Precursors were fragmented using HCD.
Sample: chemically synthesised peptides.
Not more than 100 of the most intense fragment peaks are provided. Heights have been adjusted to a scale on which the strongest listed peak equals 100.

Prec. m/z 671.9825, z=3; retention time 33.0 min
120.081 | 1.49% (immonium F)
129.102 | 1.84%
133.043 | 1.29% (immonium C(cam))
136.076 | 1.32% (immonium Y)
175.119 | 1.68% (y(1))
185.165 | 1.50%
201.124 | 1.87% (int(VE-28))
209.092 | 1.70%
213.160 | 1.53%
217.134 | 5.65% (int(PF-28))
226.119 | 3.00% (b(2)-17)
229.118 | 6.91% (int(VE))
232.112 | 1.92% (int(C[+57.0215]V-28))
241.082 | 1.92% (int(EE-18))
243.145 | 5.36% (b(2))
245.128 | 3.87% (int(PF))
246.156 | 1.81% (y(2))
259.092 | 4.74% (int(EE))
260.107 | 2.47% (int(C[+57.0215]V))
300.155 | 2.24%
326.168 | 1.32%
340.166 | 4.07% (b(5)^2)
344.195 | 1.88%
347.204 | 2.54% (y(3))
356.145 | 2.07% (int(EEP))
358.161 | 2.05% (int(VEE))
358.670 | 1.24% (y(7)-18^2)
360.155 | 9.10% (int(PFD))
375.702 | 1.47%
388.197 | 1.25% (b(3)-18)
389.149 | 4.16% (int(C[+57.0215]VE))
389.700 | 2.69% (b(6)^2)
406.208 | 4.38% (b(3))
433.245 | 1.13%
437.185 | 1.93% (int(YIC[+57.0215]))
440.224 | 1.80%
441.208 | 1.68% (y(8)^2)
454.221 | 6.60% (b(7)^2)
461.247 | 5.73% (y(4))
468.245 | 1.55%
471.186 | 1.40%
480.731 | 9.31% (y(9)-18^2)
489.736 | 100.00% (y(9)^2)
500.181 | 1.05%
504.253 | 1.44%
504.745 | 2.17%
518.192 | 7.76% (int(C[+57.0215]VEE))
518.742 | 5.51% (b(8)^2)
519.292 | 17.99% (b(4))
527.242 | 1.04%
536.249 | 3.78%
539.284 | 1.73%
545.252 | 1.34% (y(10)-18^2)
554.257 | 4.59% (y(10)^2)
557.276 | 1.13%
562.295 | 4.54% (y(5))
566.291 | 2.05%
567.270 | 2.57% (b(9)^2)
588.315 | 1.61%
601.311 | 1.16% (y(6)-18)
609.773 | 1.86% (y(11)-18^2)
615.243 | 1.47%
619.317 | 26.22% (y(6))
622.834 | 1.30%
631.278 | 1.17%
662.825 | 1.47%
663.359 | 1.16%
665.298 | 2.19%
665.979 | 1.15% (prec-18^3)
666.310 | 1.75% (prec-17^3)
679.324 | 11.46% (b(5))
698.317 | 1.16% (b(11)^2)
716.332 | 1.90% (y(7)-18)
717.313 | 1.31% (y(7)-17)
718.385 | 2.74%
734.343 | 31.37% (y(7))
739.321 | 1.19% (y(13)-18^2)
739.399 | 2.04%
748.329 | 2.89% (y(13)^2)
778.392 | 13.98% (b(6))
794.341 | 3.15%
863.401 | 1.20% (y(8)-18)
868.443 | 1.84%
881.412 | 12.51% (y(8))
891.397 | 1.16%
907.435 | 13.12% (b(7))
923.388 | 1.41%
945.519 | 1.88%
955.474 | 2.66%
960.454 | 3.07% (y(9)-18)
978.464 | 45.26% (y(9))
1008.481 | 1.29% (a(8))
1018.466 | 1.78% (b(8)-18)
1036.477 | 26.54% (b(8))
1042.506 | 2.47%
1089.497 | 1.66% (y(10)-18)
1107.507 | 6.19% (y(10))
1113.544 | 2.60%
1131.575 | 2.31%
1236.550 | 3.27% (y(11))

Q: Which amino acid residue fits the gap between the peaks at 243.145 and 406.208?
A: Between the peaks lies a gap of 163.063, matching tyrosine (Y), for which the residue mass is 163.063.

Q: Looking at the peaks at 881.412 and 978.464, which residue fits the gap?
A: It works out to 97.052, which fits proline (P) (residue mass 97.053).

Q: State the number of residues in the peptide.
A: 17 residues long.

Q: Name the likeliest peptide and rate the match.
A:
1) NKYIC[+57.0215]VEEPFDGTNTAR [very strong, 99%]

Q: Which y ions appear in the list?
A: y1, y2, y3, y4, y5, y6, y7, y8, y9, y10, y11 and y13.

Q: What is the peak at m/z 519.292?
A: The ion b(4) accounts for m/z 519.292: the first 4 residues (NKYI), charge 1+.